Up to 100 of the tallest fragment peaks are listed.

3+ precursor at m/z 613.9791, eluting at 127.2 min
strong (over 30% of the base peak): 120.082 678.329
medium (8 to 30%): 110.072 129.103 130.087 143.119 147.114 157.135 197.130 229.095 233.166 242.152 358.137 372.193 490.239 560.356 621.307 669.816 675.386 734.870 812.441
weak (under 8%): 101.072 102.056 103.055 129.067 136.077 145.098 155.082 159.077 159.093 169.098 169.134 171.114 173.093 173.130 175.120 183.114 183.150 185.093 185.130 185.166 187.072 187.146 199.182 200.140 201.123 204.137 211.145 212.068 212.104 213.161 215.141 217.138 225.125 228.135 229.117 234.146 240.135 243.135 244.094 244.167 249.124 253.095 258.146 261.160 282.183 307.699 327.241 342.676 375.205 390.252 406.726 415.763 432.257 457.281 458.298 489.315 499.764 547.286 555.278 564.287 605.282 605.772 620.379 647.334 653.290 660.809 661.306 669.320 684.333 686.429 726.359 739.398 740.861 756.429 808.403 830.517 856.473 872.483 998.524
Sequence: (pyro)-QIFINNEWHDAVSRK
Confidence: 0.99
Mods: cyclisation to pyroglutamate on the N-terminus; Chemical formula: C83H122N24O24; Mass error: +4.9 ppm; Explained intensity: 68%; Cleavages seen: 12 of 14; Stretches of unproven order: Q1-I2, S13-R14
Fragment ions: 101.072 immonium Q, 102.056 immonium E, 110.072 immonium H, 120.082 immonium F, 129.103 y1-18, 130.087 y1-17, 143.119 internal AV-28, 147.114 y1, 159.077 internal DA-28, 159.093 immonium W, 171.114 internal AV, 187.072 internal DA, 197.130 a2, 200.140 internal IN-28, 225.125 b2, 228.135 internal IN, 229.095 internal NN, 233.166 internal IF-28, 240.135 internal AVS-18, 244.094 internal NE, 253.095 internal HD, 258.146 internal AVS, 261.160 internal IF, 358.137 internal NNE, 372.193 b3, 375.205 internal FIN, 390.252 y3, 406.726 y7^2, 489.315 y4, 499.764 y8^2, 555.278 y9-18^2, 560.356 y5, 564.287 y9^2, 621.307 y10^2, 669.320 y11-18^2, 669.816 y11-17^2, 675.386 y6, 678.329 y11^2, 726.359 y12-17^2, 734.870 y12^2, 808.403 y13^2, 812.441 y7, 998.524 y8

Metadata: The sample derives from Homo sapiens. The sample: method: Q Exactive, LC-MS/MS. The data were collected using HCD fragmentation.